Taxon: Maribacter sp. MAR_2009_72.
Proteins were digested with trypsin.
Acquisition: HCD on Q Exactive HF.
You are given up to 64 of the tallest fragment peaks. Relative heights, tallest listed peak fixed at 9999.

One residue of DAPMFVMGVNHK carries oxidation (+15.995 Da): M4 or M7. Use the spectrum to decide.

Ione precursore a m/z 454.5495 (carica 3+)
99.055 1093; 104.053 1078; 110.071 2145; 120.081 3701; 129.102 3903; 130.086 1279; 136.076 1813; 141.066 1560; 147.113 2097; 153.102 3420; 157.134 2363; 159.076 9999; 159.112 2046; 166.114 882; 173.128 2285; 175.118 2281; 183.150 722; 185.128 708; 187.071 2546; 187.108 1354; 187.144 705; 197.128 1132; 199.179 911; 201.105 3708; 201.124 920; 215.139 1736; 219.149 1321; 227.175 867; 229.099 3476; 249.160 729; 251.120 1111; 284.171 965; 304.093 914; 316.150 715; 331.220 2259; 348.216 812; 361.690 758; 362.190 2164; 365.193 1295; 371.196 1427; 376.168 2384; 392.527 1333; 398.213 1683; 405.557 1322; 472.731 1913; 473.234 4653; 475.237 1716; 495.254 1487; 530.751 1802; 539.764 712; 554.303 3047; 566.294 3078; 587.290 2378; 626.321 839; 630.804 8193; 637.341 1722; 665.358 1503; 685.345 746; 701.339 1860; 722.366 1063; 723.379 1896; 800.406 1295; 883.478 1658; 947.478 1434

Site: M7. Peptide: DAPMFVM(ox)GVNHK. y6 at 701.339, y7 at 800.406 and y8 at 947.478: consistent with M7, not with M4.

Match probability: 99%
Ions assigned:
mz,ion
159.08,a2
129.10,y1-H2O
120.08,imm. F
554.30,y5
187.07,b2
376.17,internal-PMF
110.07,imm. H
147.11,y1
701.34,y6
637.34,y6-CH4SO
475.24,internal-PMFV
398.21,y3
883.48,y8-CH4SO
947.48,y8
392.53,y10 3+
800.41,y7
130.09,y1-NH3
104.05,imm. M
284.17,y2
539.76,y9 2+